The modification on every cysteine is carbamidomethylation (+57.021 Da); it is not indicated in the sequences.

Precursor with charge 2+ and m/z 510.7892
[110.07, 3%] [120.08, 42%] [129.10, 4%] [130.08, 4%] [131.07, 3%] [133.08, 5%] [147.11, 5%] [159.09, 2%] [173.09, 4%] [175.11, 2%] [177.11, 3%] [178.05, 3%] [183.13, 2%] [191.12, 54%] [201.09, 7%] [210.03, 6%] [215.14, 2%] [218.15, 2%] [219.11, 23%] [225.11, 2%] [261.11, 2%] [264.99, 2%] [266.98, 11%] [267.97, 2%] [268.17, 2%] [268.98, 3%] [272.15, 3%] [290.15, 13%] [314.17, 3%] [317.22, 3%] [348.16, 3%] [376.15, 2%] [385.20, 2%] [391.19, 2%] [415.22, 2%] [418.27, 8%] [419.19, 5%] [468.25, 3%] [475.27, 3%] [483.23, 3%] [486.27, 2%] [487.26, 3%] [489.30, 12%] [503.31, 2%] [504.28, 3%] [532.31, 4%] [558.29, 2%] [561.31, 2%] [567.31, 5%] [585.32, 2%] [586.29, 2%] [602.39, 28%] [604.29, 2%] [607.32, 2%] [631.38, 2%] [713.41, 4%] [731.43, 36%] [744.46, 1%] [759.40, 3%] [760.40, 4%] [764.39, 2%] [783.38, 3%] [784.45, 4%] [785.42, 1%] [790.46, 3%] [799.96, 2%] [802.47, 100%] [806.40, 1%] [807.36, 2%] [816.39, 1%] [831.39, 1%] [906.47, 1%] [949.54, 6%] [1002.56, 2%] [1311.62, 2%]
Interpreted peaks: 147.11: y1 +K; 218.15: y2 +A; 317.22: y3 +V; 418.27: y4 +T; 489.30: y5 +A; 602.39: y6 +L; 731.43: y7 +E; 802.47: y8 +A; 949.54: y9 +F; 475.27: y9²⁺; 219.11: b2 +AF; 290.15: b3 +A; 419.19: b4 +E; 129.10: y1-H2O; 130.08: y1-NH3; 713.41: y7-H2O; 784.45: y8-H2O; 785.42: b8-H2O; 191.12: a2; 173.09: int AT; 201.09: int AE; 348.16: int FAE; 415.22: int ELAT; 120.08: imm(F)
ID: AFAELATVAK, 99%
Molecular formula: C47H77N11O14 | Precursor error: -1.3 ppm | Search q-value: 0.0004 | From protein: Large ribosomal subunit protein bL20 (rplT, Q6HCV7) | Taxon: Bacillus thuringiensis | Observed mass: 1019.564 Da

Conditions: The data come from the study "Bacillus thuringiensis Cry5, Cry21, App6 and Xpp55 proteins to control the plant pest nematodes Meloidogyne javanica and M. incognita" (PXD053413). In terms of species, the sample is from Bacillus thuringiensis. Proteins were proteolysed with trypsin. Data acquired on TripleTOF 6600.